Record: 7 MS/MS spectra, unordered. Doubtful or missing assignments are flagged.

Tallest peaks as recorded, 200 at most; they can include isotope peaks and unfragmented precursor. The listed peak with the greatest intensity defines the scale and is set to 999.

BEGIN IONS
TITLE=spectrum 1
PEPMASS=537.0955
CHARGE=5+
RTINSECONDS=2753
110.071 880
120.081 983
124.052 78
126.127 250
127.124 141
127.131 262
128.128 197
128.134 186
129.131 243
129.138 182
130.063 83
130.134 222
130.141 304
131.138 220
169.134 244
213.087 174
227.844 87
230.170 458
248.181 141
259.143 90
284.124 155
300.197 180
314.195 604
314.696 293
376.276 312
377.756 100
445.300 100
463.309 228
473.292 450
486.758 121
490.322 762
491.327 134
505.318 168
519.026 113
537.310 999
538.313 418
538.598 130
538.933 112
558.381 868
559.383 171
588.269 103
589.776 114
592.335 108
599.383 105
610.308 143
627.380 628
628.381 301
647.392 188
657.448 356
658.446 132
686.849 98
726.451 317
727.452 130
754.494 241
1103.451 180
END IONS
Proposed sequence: (tmt)-FLHVPDTFEGHFDGVPVIS(-h2o)K(tmt), probability 75%
Assignments:
m/z 110.071: Imm-H
m/z 120.081: Imm-F
m/z 126.127: reporter
m/z 127.124: reporter
m/z 127.131: reporter
m/z 128.128: reporter
m/z 128.134: reporter
m/z 129.131: reporter
m/z 129.138: reporter
m/z 130.134: reporter
m/z 130.141: reporter
m/z 131.138: reporter
m/z 213.087: int. PD
m/z 230.170: tag ion
m/z 314.195: b3++
m/z 314.696: b3++ iso1
m/z 376.276: y1
m/z 377.756: y5++
m/z 445.300: y2
m/z 490.322: b2
m/z 491.327: b2 iso1
m/z 558.381: y3
m/z 559.383: y3 iso1
m/z 599.383: a3
m/z 610.308: b14+++
m/z 627.380: b3
m/z 628.381: b3 iso1
m/z 657.448: y4
m/z 658.446: y4 iso1
m/z 686.849: b10++
m/z 726.451: b4
m/z 727.452: b4 iso1
m/z 754.494: y5

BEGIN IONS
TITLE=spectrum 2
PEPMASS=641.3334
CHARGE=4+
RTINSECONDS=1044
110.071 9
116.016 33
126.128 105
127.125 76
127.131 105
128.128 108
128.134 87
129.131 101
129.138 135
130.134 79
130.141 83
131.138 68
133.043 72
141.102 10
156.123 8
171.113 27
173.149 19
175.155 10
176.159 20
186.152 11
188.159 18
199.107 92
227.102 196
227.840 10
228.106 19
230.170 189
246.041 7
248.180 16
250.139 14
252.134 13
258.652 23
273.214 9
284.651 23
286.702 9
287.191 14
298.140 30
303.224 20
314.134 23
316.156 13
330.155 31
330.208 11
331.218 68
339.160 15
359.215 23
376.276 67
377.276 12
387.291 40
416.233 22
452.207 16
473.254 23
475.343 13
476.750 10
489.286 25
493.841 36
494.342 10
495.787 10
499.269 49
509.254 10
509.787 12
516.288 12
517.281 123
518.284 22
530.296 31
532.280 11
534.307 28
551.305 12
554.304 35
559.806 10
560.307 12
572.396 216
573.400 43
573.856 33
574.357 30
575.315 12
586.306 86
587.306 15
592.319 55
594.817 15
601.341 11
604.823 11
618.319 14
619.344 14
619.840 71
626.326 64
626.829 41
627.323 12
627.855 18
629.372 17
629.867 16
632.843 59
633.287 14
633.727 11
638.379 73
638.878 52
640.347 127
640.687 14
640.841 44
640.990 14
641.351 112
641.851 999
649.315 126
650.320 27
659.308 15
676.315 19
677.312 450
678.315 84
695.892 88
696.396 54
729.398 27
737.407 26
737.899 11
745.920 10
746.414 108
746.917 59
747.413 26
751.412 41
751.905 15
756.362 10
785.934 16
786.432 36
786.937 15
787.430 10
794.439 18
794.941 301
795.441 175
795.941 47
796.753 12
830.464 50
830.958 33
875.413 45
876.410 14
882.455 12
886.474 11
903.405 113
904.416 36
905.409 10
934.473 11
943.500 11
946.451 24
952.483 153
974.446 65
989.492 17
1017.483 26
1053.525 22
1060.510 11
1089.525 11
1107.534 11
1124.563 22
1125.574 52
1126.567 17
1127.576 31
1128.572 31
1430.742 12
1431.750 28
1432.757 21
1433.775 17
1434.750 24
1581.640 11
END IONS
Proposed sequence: (tmt)-EGTC(cam)PEAPTDE(cam)C(cam)K(tmt)PVK(tmt), probability 70%
Assignments:
m/z 126.128: reporter
m/z 127.125: reporter
m/z 127.131: reporter
m/z 128.128: reporter
m/z 128.134: reporter
m/z 129.131: reporter
m/z 129.138: reporter
m/z 130.134: reporter
m/z 130.141: reporter
m/z 131.138: reporter
m/z 133.043: Imm-C(cam)
m/z 171.113: int. PT-CO
m/z 199.107: int. PT
m/z 227.102: int. PE
m/z 228.106: int. PE iso1
m/z 230.170: tag ion
m/z 286.702: y3++
m/z 298.140: int. PEA
m/z 314.134: int. PTD
m/z 331.218: a1
m/z 359.215: b1
m/z 376.276: y1
m/z 377.276: y1 iso1
m/z 416.233: b2
m/z 475.343: y2
m/z 489.286: a3
m/z 499.269: b3-H2O
m/z 517.281: b3
m/z 518.284: b3 iso1
m/z 530.296: y9+++
m/z 572.396: y3
m/z 573.400: y3 iso1
m/z 629.372: y6-H2O++
m/z 638.379: y6++
m/z 638.878: y6++ iso1
m/z 649.315: a4
m/z 650.320: a4 iso1
m/z 659.308: b4-H2O
m/z 677.312: b4
m/z 678.315: b4 iso1
m/z 695.892: y7++
m/z 696.396: y7++ iso1
m/z 737.407: y8-H2O++
m/z 737.899: y8-NH3++
m/z 746.414: y8++
m/z 746.917: y8++ iso1
m/z 747.413: y8++ iso2
m/z 785.934: y9-H2O++
m/z 786.432: y9-NH3++
m/z 786.937: y9-NH3++ iso1
m/z 794.941: y9++
m/z 795.441: y9++ iso1
m/z 795.941: y9++ iso2
m/z 830.464: y10++
m/z 830.958: y10++ iso1
m/z 875.413: a6
m/z 876.410: a6 iso1
m/z 886.474: y11-NH3++
m/z 903.405: b6
m/z 904.416: b6 iso1
m/z 943.500: y12++
m/z 946.451: a7
m/z 974.446: b7
m/z 1017.483: int. PTDE(cam)C(cam)K(tmt)

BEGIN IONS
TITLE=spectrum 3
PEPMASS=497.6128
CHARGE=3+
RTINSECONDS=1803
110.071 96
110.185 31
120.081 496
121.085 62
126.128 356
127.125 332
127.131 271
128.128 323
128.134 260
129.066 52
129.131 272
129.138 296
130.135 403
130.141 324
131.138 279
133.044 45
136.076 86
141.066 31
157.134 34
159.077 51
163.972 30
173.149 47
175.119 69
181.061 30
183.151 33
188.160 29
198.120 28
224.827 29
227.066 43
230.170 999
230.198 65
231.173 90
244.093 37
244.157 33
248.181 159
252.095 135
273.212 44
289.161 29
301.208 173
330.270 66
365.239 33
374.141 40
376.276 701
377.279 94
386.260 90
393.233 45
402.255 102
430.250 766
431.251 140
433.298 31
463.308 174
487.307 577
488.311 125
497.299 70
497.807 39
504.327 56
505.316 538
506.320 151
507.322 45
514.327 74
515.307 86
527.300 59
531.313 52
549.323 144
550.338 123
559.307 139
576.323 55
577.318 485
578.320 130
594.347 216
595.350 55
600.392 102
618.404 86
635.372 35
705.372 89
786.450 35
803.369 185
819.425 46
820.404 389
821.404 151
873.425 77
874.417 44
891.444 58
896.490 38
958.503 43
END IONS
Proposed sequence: (tmt)-AEFQDALE(-h2o)K(tmt), probability 80%
Assignments:
m/z 120.081: Imm-F
m/z 121.085: Imm-F iso1
m/z 126.128: reporter
m/z 127.125: reporter
m/z 127.131: reporter
m/z 128.128: reporter
m/z 128.134: reporter
m/z 129.131: reporter
m/z 129.138: reporter
m/z 130.135: reporter
m/z 130.141: reporter
m/z 131.138: reporter
m/z 230.170: tag ion
m/z 231.173: tag ion iso1
m/z 244.093: int. QD
m/z 244.157: y2++
m/z 273.212: a1
m/z 301.208: b1
m/z 376.276: y1
m/z 377.279: y1 iso1
m/z 402.255: a2
m/z 430.250: b2
m/z 431.251: b2 iso1
m/z 487.307: y2
m/z 488.311: y2 iso1
m/z 549.323: a3
m/z 559.307: b3-H2O
m/z 577.318: b3
m/z 578.320: b3 iso1
m/z 600.392: y3
m/z 705.372: b4
m/z 786.450: y5
m/z 803.369: b5-NH3
m/z 820.404: b5
m/z 821.404: b5 iso1
m/z 873.425: b6-H2O
m/z 874.417: b6-NH3
m/z 891.444: b6

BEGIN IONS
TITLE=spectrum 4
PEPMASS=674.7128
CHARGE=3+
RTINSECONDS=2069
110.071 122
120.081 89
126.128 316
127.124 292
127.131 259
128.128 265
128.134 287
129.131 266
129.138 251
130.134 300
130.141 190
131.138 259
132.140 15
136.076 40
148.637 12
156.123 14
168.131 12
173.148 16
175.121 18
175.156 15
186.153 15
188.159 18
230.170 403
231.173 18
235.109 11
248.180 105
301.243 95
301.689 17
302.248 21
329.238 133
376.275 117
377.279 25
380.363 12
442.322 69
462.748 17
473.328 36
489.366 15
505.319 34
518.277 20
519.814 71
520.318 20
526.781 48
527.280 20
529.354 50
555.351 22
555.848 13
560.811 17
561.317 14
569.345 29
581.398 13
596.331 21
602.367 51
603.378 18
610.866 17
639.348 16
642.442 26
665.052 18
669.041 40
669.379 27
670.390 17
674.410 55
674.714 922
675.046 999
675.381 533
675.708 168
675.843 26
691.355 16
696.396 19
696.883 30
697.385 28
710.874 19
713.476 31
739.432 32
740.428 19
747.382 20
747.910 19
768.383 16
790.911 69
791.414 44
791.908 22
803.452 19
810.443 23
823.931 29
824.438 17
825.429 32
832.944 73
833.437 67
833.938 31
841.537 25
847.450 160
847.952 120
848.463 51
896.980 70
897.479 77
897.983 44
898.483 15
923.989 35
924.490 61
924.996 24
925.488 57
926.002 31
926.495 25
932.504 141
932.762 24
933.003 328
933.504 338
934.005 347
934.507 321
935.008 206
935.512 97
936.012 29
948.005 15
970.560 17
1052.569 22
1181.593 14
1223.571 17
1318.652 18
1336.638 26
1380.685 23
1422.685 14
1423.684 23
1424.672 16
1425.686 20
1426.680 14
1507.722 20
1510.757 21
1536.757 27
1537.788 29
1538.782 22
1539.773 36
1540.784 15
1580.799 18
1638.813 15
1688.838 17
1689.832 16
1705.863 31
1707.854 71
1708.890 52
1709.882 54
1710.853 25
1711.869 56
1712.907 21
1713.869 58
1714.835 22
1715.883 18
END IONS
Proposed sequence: none found

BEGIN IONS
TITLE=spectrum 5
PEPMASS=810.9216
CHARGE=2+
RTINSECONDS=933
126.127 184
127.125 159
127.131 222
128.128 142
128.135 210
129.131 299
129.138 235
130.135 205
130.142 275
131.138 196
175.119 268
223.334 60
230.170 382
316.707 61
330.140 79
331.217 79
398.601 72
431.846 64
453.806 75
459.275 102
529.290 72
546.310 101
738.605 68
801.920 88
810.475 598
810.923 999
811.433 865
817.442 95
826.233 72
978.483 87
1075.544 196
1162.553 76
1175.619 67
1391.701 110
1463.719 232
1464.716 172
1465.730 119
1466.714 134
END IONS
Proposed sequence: (tmt)-TQSPSSLSASVGDR, probability 90%
Formula: C63[13C]4H114N19[15N]O26; Bond coverage: 6 of 13
Assignments:
m/z 126.127: reporter
m/z 127.125: reporter
m/z 127.131: reporter
m/z 128.128: reporter
m/z 128.135: reporter
m/z 129.131: reporter
m/z 129.138: reporter
m/z 130.135: reporter
m/z 130.142: reporter
m/z 131.138: reporter
m/z 175.119: y1
m/z 230.170: tag ion
m/z 330.140: y3-NH3
m/z 331.217: b1
m/z 459.275: b2
m/z 529.290: b3-NH3
m/z 546.310: b3
m/z 801.920: parent-H2O++
m/z 810.923: parent++
m/z 978.483: y10
m/z 1075.544: y11
m/z 1162.553: y12
m/z 1175.619: b10

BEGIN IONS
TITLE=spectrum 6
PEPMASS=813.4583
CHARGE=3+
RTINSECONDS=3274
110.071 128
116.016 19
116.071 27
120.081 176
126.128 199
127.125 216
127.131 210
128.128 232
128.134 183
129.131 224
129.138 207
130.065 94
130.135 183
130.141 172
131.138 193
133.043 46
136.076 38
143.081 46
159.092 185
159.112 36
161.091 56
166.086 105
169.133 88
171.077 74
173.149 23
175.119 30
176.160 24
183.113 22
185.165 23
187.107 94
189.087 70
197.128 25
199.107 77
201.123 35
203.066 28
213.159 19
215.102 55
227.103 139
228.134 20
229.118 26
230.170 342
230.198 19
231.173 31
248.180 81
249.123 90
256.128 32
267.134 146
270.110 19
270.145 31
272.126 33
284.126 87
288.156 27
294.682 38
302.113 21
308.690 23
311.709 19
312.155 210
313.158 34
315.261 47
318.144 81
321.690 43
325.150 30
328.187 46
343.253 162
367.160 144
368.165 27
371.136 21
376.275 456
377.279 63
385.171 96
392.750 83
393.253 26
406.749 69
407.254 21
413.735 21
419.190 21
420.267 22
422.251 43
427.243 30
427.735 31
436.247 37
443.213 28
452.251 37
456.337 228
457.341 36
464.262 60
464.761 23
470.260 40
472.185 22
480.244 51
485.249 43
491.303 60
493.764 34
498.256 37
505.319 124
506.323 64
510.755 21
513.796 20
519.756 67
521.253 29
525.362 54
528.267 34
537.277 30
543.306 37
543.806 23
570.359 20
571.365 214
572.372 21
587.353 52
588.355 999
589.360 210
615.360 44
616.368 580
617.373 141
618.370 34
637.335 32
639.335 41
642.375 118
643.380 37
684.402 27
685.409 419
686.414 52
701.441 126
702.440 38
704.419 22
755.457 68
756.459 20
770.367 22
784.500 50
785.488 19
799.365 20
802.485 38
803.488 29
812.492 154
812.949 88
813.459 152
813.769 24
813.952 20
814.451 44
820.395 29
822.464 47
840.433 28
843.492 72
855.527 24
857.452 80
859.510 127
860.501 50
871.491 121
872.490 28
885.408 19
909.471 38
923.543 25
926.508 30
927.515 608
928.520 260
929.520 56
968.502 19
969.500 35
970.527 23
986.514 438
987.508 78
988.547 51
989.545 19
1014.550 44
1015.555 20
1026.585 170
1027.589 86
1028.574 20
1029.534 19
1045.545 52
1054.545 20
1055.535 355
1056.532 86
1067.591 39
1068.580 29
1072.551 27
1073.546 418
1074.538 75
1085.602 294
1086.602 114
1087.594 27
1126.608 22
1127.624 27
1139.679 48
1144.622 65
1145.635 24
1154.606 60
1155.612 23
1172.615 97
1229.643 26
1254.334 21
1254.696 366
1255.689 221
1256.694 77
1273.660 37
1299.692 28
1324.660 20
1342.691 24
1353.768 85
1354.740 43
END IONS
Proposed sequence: (tmt)-LLC(cam)PVDVLDVPEGTLPDK(tmt), probability 99%
Formula: C104[13C]8H186N22[15N]2O33S; Bond coverage: 15 of 17
Assignments:
m/z 126.128: reporter
m/z 127.125: reporter
m/z 127.131: reporter
m/z 128.128: reporter
m/z 128.134: reporter
m/z 129.131: reporter
m/z 129.138: reporter
m/z 130.135: reporter
m/z 130.141: reporter
m/z 131.138: reporter
m/z 133.043: Imm-C(cam)
m/z 230.170: tag ion
m/z 231.173: tag ion iso1
m/z 284.126: int. PEG
m/z 294.682: y3++
m/z 312.155: int. PVD
m/z 313.158: int. PVD iso1
m/z 315.261: a1
m/z 328.187: int. DVL
m/z 343.253: b1
m/z 376.275: y1
m/z 377.279: y1 iso1
m/z 385.171: int. PEGT
m/z 443.213: int. DVLD
m/z 456.337: b2
m/z 457.341: b2 iso1
m/z 472.185: int. C(cam)PVD
m/z 491.303: y2
m/z 498.256: int. PEGTL
m/z 543.306: y8++
m/z 543.806: y8++ iso1
m/z 588.355: y3
m/z 589.360: y3 iso1
m/z 616.368: b3
m/z 617.373: b3 iso1
m/z 639.335: int. PVDVLD
m/z 701.441: y4
m/z 702.440: y4 iso1
m/z 802.485: y5
m/z 803.488: y5 iso1
m/z 813.459: parent+++
m/z 859.510: y6
m/z 927.515: b6
m/z 928.520: b6 iso1
m/z 929.520: b6 iso2
m/z 988.547: y7
m/z 989.545: y7 iso1
m/z 1026.585: b7
m/z 1027.589: b7 iso1
m/z 1067.591: y8-H2O
m/z 1068.580: y8-NH3
m/z 1085.602: y8
m/z 1086.602: y8 iso1
m/z 1139.679: b8
m/z 1254.696: b9
m/z 1255.689: b9 iso1
m/z 1256.694: b9 iso2
m/z 1299.692: y10
m/z 1353.768: b10

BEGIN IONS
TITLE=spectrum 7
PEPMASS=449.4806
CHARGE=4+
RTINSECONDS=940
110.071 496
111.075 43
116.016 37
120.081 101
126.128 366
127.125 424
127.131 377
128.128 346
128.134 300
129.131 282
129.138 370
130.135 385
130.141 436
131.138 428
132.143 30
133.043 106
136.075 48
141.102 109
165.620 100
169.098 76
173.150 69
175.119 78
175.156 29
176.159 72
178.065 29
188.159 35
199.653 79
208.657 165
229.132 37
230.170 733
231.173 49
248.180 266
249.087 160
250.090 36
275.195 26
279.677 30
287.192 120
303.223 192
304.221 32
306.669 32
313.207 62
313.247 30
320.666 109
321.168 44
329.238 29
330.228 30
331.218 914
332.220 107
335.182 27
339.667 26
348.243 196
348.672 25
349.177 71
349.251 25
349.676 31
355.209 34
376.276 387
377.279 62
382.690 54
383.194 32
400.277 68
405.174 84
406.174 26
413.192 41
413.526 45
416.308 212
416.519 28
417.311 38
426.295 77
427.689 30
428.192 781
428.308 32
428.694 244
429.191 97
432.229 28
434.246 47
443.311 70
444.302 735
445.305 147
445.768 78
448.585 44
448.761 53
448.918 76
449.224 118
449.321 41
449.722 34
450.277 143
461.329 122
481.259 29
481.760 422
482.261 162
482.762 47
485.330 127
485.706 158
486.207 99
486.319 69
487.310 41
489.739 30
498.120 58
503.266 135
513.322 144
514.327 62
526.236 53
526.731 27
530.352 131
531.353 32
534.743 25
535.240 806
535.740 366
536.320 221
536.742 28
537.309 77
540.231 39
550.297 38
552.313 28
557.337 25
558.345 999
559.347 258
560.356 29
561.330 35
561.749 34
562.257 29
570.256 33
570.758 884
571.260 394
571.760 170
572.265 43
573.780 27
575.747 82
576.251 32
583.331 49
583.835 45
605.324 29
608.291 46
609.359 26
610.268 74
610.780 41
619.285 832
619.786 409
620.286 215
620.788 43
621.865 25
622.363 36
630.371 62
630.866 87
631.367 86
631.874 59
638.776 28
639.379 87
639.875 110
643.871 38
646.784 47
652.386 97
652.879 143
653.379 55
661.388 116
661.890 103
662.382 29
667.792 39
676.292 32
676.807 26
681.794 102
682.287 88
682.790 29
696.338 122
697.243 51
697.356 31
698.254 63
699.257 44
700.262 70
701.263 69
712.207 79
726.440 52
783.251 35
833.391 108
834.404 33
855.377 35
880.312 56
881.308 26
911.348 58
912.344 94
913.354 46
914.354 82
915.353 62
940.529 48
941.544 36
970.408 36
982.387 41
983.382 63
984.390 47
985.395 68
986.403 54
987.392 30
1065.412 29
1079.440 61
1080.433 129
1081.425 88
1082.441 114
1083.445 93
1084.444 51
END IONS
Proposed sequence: no reliable match

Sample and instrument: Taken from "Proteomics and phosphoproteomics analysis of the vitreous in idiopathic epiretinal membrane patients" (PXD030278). The material is from Homo sapiens. Vitreous lysed with protease and phosphatase inhibitors, acetone-precipitated, trypsin-digested, TMT-labelled, high-pH RP fractionated into 9 fractions, IMAC phosphopeptide enrichment; nanoLC-MS/MS on Orbitrap Exploris 480 with FAIMS, DDA HCD. The sample: material: vitreous humor. Protease: trypsin. Peptides were fragmented with HCD and the spectra were recorded on Orbitrap Exploris 480.